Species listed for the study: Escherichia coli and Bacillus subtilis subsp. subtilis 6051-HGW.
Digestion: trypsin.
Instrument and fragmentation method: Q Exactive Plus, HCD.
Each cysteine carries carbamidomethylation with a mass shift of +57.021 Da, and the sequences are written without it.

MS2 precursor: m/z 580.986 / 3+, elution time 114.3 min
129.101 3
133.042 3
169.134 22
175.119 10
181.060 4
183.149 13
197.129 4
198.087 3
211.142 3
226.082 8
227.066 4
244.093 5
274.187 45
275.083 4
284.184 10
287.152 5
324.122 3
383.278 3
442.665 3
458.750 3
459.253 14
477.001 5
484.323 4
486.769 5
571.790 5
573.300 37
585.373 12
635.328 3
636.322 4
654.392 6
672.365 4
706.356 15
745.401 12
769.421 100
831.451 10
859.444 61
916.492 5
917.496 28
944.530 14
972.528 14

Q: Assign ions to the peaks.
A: 175.119: y_1+; 274.187: y_2+; 573.300: y_5+; 287.152: y_5++; 672.365: y_6+; 769.421: y_7+; 383.278: b_3+; 484.323: b_4+; 585.373: b_5+; 745.401: b_6+; 859.444: b_7+; 972.528: b_8+; 486.769: b_8++; 284.184: b_5-H2O++; 831.451: a_7+; 944.530: a_8+; 169.134: int(PV-CO); 183.149: int(IP-CO); 197.129: int(PV); 211.142: int(IP); 275.083: int(CN); 133.042: C(cam) immonium

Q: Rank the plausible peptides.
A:
* RLLTTCNIPVPSDVR (0.99)